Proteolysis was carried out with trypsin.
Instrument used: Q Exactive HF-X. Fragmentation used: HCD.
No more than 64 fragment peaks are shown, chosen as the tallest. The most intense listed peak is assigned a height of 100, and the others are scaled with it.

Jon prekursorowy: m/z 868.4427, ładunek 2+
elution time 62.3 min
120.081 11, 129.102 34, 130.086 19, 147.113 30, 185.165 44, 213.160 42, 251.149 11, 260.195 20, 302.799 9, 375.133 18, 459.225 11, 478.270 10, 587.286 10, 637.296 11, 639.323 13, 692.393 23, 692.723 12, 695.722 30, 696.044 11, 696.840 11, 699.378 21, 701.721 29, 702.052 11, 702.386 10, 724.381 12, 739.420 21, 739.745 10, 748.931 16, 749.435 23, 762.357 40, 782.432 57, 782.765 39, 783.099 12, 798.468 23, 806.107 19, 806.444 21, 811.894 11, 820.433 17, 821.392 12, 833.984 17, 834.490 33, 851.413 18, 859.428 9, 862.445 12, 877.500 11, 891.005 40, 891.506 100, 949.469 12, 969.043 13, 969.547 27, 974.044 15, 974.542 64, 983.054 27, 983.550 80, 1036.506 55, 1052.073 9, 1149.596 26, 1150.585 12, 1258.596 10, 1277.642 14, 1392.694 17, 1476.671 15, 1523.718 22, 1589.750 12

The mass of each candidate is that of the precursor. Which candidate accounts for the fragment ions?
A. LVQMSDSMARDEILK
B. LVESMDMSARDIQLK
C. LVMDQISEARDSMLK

Pick C, LVMDQISEARDSMLK.

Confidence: very strong
Interpreted peaks:
  147.113 y1
  260.195 y2
  478.270 y4
  820.433 y7
  949.469 y8
  1036.506 y9
  1149.596 y10
  1277.642 y11
  639.323 y11^2
  1392.694 y12
  696.840 y12^2
  1523.718 y13
  762.357 y13^2
  811.894 y14^2
  213.160 b2
  459.225 b4
  587.286 b5
  1258.596 b11
  1476.671 b13
  1589.750 b14
  129.102 y1-H2O
  130.086 y1-NH3
  185.165 a2
  859.428 precursor-H2O^2
  375.133 MDQ internal